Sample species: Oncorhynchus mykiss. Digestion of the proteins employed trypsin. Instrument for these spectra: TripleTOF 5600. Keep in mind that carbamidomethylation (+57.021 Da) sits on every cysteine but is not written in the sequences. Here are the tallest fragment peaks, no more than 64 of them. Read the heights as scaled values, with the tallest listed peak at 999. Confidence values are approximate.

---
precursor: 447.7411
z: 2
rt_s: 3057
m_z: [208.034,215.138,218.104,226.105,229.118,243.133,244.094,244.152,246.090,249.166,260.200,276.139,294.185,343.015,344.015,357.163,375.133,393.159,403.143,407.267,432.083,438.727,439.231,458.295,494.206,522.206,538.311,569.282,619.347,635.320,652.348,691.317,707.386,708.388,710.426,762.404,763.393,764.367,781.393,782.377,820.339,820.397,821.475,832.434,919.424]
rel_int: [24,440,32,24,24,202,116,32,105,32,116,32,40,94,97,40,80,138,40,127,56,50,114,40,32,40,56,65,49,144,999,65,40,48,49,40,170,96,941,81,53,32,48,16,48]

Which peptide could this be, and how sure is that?
1. LENMFLK: 99%

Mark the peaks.
y2 = 260.200, y3 = 407.267, y4 = 538.311, y5 = 652.348, y6 = 781.393, b2 = 243.133, y5-17 = 635.320, y6-18 = 763.393, y6-17 = 764.367, a2 = 215.138, prec-18^2+ = 438.727, prec-17^2+ = 439.231, int(EN) = 244.094, int(NM) = 246.090, int(ENM) = 375.133, int(NMF) = 393.159, int(ENMF) = 522.206

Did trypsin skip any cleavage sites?
None were missed.

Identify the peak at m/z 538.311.
The peak at m/z 538.311 belongs to y4, i.e. the last 4 residues (MFLK), charge 1+.